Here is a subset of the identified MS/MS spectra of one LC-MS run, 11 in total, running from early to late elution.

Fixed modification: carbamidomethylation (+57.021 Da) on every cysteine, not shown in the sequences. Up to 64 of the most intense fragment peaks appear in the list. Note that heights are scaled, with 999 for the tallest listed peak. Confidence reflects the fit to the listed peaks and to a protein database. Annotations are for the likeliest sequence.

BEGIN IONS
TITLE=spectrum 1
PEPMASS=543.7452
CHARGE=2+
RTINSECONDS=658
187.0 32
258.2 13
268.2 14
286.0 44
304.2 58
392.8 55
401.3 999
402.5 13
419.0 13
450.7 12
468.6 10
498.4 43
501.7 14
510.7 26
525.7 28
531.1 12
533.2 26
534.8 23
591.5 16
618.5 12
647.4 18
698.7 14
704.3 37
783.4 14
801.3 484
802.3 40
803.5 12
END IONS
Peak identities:
* 304.2 = y2 +ER
* 533.2 = y4 +ND
* 704.3 = y6 +GN
* 801.3 = y7 +P
* 401.3 = y7^2
* 187.0 = b2 +EG
* 286.0 = b3 +V
* 534.8 = precursor-H2O^2
* 802.3 = y7 isotope
First choice: EGVPGNNDER
Conf.: 0.99
Next best: none close
Observed mass: 1085.476 Da; Order not shown by the fragments: E1-G2, G5-N6, N7-D8, E9-R10

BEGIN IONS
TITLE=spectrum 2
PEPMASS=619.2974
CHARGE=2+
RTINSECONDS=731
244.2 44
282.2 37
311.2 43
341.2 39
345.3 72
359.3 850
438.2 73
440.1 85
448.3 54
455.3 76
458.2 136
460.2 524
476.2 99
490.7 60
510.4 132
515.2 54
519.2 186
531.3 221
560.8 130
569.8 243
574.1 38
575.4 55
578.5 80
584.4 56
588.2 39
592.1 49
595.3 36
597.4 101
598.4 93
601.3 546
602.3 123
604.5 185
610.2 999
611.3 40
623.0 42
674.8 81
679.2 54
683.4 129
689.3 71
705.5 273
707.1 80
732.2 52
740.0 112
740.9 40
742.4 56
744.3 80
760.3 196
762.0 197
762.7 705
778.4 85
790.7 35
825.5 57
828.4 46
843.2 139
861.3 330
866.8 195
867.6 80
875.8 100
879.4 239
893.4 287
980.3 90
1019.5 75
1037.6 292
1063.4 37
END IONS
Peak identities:
* 359.3 = y3 +PSR
* 460.2 = y4 +T
* 531.3 = y5 +A
* 705.5 = y7 +SS
* 762.7 = y8 +G
* 893.4 = y9 +M
* 980.3 = y10 +S
* 490.7 = y10^2
* 1037.6 = y11 +G
* 519.2 = y11^2
* 569.8 = y12^2 +T
* 345.3 = b4
* 476.2 = b5 +M
* 778.4 = b9
* 879.4 = b10 +T
* 1063.4 = b12 +PS
* 244.2 = y2-H2O
* 341.2 = y3-H2O
* 601.3 = y6-NH3
* 1019.5 = y11-H2O
* 458.2 = b5-H2O
* 515.2 = b6-H2O
* 689.3 = b8-H2O
* 760.3 = b9-H2O
* 861.3 = b10-H2O
* 448.3 = a5
* 610.2 = precursor-H2O^2
First choice: VTGSMGSSATPSR
Conf.: 0.99
Next best: none close
Observed mass: 1236.580 Da; Order not shown by the fragments: P11-S12

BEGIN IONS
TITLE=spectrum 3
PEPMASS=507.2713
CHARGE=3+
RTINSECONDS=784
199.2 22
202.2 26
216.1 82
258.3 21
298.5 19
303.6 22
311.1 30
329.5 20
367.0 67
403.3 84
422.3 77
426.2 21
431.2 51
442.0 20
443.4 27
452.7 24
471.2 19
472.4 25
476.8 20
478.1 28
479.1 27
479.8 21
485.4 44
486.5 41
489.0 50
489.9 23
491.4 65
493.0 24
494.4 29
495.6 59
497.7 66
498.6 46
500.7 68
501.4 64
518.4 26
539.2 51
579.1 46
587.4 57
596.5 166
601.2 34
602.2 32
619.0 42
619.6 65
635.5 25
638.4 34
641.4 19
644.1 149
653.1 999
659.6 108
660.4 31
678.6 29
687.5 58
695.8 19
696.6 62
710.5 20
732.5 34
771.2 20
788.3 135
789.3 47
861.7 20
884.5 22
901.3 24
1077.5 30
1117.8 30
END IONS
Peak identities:
* 403.3 = y3 +KQK
* 518.4 = y4 +D
* 732.5 = y6 +LT
* 596.5 = y10^2
* 653.1 = y11^2 +I
* 216.1 = b2 +SK
* 443.4 = b4 +IN
* 659.6 = b6 +SE
* 788.3 = b7 +E
* 1117.8 = b10 +LTD
* 687.5 = b12^2 +KQ
* 644.1 = y11-H2O^2
* 199.2 = b2-NH3
* 789.3 = b7 isotope
First choice: SKINSEELTDKQK
Conf.: 0.99
Next best: none close
Observed mass: 1518.792 Da; Order not shown by the fragments: S1-K2, S5-E6, L8-T9, K11-Q12

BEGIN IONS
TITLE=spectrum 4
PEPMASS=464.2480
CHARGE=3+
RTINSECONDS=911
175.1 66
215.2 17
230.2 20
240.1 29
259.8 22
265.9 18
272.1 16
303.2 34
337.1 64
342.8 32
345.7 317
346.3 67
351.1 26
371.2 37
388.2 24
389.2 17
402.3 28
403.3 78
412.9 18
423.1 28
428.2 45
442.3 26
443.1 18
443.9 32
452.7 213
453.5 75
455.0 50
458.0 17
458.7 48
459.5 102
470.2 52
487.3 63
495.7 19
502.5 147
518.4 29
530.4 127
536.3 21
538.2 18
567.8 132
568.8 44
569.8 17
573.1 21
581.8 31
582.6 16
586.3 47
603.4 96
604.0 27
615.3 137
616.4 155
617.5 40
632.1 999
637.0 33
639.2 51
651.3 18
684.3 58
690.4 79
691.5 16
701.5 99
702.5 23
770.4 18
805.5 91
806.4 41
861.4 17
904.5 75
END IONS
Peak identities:
* 175.1 = y1 +R
* 303.2 = y2 +K
* 402.3 = y3 +V
* 459.5 = y4 +G
* 530.4 = y5 +A
* 690.4 = y6 +C
* 345.7 = y6^2
* 805.5 = y7 +D
* 403.3 = y7^2
* 904.5 = y8 +V
* 452.7 = y8^2
* 502.5 = y9^2 +V
* 567.8 = y10^2 +M
* 603.4 = y11^2 +A
* 632.1 = y12^2 +G
* 388.2 = b4
* 487.3 = b5 +V
* 586.3 = b6 +V
* 701.5 = b7 +D
* 861.4 = b8 +C
* 442.3 = y4-NH3
* 691.5 = y6 isotope
* 702.5 = b7 isotope
* 806.4 = y7 isotope
First choice: KGAMVVDCAGVKR
Conf.: 0.99
Next best: none close
Observed mass: 1389.722 Da; Order not shown by the fragments: none

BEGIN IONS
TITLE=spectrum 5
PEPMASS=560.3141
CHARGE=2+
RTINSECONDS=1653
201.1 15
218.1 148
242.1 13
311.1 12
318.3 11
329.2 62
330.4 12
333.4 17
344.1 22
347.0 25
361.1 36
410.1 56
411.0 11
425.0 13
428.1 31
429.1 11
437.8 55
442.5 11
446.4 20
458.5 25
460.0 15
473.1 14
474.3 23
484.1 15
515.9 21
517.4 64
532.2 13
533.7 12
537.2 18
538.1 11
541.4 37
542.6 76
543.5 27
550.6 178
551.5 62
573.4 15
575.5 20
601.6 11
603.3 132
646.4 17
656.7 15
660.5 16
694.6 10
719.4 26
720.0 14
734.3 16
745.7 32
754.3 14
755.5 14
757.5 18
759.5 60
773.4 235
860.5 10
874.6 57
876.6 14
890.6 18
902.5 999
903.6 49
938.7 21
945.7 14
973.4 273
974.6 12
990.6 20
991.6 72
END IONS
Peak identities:
* 218.1 = y2 +AK
* 759.5 = y7
* 458.5 = y8^2 +R
* 361.1 = b3 +GFR
* 474.3 = b4 +L
* 603.3 = b5 +E
* 773.4 = b7 +GI
* 902.5 = b8 +E
* 973.4 = b9 +A
* 329.2 = y3-H2O
* 344.1 = b3-NH3
* 903.6 = b8 isotope
* 974.6 = b9 isotope
First choice: GFRLEGIEAK
Conf.: 0.99
Next best: none close
Observed mass: 1118.614 Da; Order not shown by the fragments: G1-F2, G6-I7

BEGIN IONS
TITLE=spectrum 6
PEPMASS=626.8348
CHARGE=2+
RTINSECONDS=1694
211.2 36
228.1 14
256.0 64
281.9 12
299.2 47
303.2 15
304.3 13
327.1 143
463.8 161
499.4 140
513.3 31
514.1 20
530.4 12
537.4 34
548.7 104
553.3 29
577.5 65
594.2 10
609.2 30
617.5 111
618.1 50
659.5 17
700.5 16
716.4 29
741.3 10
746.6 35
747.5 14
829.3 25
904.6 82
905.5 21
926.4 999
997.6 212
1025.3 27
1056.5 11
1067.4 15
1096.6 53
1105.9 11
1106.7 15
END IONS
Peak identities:
* 553.3 = y4
* 716.4 = y5 +Y
* 829.3 = y6 +I
* 926.4 = y7 +P
* 463.8 = y7^2
* 997.6 = y8 +A
* 499.4 = y8^2
* 1096.6 = y9 +V
* 548.7 = y9^2
* 256.0 = b3 +GVV
* 327.1 = b4 +A
* 537.4 = b6 +PI
* 700.5 = b7 +Y
* 299.2 = a4
* 617.5 = precursor-H2O^2
First choice: GVVAPIYDQYK
Conf.: 0.99
Next best: none close
Observed mass: 1251.655 Da; Order not shown by the fragments: G1-V2, D8-K11

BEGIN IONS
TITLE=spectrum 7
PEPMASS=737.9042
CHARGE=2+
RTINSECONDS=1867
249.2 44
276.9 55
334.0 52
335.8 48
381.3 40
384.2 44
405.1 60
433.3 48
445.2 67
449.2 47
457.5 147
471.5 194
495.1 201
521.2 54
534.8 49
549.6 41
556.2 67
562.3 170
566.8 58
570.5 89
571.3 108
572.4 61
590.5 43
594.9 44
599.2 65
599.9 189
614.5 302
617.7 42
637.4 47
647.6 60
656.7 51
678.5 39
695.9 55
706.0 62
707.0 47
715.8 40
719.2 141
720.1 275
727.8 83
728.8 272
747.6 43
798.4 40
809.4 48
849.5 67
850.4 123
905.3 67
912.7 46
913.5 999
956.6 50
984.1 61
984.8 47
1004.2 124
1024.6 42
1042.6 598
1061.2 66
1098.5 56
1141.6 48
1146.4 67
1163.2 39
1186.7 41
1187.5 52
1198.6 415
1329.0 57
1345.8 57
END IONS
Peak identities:
* 471.5 = y5
* 570.5 = y6 +V
* 913.5 = y9 +PM[Oxidation]V
* 457.5 = y9^2
* 1042.6 = y10 +E
* 1141.6 = y11 +V
* 571.3 = y11^2
* 1198.6 = y12 +G
* 599.9 = y12^2
* 334.0 = b3 +YIG
* 433.3 = b4 +V
* 562.3 = b5 +E
* 905.3 = b8 +PM[Oxidation]V
* 1024.6 = y10-H2O
* 249.2 = a2
* 728.8 = precursor-H2O^2
First choice: YIGVEPM[Oxidation]VVGPGIK
Conf.: 0.99
Next best: none close
Observed mass: 1473.794 Da; Order not shown by the fragments: Y1-I2, P6-V8, G10-K14

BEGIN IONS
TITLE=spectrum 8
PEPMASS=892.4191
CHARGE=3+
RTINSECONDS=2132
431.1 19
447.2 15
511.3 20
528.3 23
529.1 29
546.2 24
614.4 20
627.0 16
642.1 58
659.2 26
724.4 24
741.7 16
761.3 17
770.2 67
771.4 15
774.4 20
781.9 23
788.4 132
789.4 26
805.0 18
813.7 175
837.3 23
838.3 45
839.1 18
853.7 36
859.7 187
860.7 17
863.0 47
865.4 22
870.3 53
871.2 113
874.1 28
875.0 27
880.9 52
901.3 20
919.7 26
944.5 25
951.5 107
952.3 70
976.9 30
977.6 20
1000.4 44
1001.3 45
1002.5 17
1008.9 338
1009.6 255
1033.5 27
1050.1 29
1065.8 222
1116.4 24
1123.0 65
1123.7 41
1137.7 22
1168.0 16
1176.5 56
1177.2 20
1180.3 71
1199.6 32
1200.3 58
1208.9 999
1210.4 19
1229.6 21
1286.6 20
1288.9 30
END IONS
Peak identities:
* 788.4 = y8
* 813.7 = y16^2
* 951.5 = y18^2 +IY
* 1008.9 = y19^2 +D
* 1065.8 = y20^2 +I
* 1180.3 = y22^2 +ND
* 1208.9 = y23^2 +G
* 859.7 = y24^3 +C
* 546.2 = b5
* 659.2 = b6 +I
* 774.4 = b7 +D
* 944.5 = b17^2
* 870.3 = b8-NH3
* 1033.5 = b9-NH3
* 1176.5 = b11-H2O
* 789.4 = y8 isotope
First choice: VCGNDIDIYSGNDDHVLPIM[Oxidation]AVGGK
Conf.: 0.99
Next best: none close
Observed mass: 2674.235 Da; Order not shown by the fragments: N4-D5, I8-Y9, S10-L17, P18-K25

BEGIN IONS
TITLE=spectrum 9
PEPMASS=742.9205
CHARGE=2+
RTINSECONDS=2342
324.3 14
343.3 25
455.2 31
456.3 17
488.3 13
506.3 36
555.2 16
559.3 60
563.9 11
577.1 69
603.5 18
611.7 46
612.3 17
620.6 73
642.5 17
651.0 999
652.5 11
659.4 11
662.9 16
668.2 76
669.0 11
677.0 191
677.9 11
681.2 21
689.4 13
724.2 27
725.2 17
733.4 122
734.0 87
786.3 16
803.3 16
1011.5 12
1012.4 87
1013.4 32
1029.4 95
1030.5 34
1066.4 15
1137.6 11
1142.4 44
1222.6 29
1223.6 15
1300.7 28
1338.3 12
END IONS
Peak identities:
* 343.3 = y3 +PVK
* 1300.7 = y11
* 651.0 = y11^2
* 1029.4 = b9
* 1142.4 = b10 +I
* 1012.4 = b9-NH3
* 1222.6 = b11-NH3
* 734.0 = precursor-H2O^2
* 1013.4 = b9-NH3 isotope
* 1030.5 = b9 isotope
* 1223.6 = b11-NH3 isotope
First choice: AIPNCNIVFIPVK
Conf.: 0.90
Next best: none close
Observed mass: 1483.826 Da; Order not shown by the fragments: A1-I2, P3-F9, P11-K13

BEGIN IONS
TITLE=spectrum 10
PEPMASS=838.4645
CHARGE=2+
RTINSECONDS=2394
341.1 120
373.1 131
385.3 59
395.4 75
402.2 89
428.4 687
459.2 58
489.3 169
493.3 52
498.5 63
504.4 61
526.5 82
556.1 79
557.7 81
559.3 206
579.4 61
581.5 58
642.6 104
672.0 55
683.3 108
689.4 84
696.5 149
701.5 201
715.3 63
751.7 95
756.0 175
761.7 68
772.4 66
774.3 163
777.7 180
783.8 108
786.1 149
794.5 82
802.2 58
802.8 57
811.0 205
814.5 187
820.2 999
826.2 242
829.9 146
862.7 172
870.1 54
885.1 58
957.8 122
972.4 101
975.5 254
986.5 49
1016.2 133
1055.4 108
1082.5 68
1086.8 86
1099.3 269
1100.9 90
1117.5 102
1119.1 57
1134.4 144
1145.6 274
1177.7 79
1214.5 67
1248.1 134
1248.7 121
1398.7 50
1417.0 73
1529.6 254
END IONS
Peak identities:
* 428.4 = y4
* 559.3 = y5 +M
* 862.7 = y8 +TTT
* 975.5 = y9 +L
* 1145.6 = y11 +GL
* 701.5 = b7
* 814.5 = b8 +L
* 1117.5 = b11 +TTT
* 1248.7 = b12 +M
* 1529.6 = b15 +PAL
* 683.3 = b7-H2O
* 1398.7 = b14-H2O
First choice: LVACSGLLTTTMPALK
Conf.: 0.99
Next best: none close
Observed mass: 1674.914 Da; Order not shown by the fragments: L1-S5, G6-L7, P13-L15

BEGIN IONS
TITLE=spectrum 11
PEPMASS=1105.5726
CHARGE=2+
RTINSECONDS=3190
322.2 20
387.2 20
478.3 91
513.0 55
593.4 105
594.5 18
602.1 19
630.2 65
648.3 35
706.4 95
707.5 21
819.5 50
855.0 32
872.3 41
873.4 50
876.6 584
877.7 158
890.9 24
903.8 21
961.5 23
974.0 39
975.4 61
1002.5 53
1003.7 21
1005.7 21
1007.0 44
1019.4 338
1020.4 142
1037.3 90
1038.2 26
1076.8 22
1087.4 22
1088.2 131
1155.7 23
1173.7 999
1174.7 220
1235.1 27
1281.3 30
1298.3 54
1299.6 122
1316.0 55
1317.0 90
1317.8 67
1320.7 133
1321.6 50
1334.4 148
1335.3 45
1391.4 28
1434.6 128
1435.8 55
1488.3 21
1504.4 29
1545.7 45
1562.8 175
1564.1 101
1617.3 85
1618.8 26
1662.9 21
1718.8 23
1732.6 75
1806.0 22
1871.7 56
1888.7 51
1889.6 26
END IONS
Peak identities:
* 322.2 = y2 +FR
* 478.3 = y4 +GV
* 593.4 = y5 +D
* 706.4 = y6 +I
* 819.5 = y7 +L
* 876.6 = y8 +G
* 975.4 = y9 +V
* 1076.8 = y10 +T
* 1173.7 = y11 +P
* 1320.7 = y12 +F
* 1434.6 = y13 +N
* 1562.8 = y14 +Q
* 1718.8 = y16 +GV
* 1806.0 = y17 +S
* 1005.7 = y19^2 +GF
* 648.3 = b7
* 1037.3 = b10 +QNF
* 1334.4 = b13 +PTV
* 1391.4 = b14 +G
* 1732.6 = b17 +LID
* 1888.7 = b19 +GV
* 1155.7 = y11-H2O
* 1545.7 = y14-NH3
* 387.2 = b4-H2O
* 630.2 = b7-H2O
* 872.3 = b9-H2O
* 873.4 = b9-NH3
* 1019.4 = b10-H2O
* 594.5 = y5 isotope
* 707.5 = y6 isotope
* 877.7 = y8 isotope
* 1038.2 = b10 isotope
* 1174.7 = y11 isotope
* 1321.6 = y12 isotope
* 1335.3 = b13 isotope
* 1435.8 = y13 isotope
* 1889.6 = b19 isotope
First choice: EAGFSGVQNFPTVGLIDGVFR
Conf.: 0.99
Next best: none close
Observed mass: 2209.131 Da; Order not shown by the fragments: E1-A2, G3-F4, G6-V7, G18-V19, F20-R21

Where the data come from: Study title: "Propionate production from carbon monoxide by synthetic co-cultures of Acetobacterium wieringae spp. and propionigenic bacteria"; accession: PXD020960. Species in the dataset: Acetobacterium wieringae and Anaerotignum neopropionicum DSM 3847. The study asks how a synthetic co-culture of the carboxydotrophic acetogen Acetobacterium wieringae strain JM and the propionigenic Anaerotignum neopropionicum converts carbon monoxide into propionate. Co-cultures grown on CO with acetate were sampled for proteomics at the acetogenic phase (day 4) and at later propionigenic phases (days 11 and 15); gel lanes were cut into slices and measured separately. The digestion used trypsin. Fragmentation by CID; spectra measured on LTQ Orbitrap. Fragment masses are of low resolution, good to about 0.5 m/z.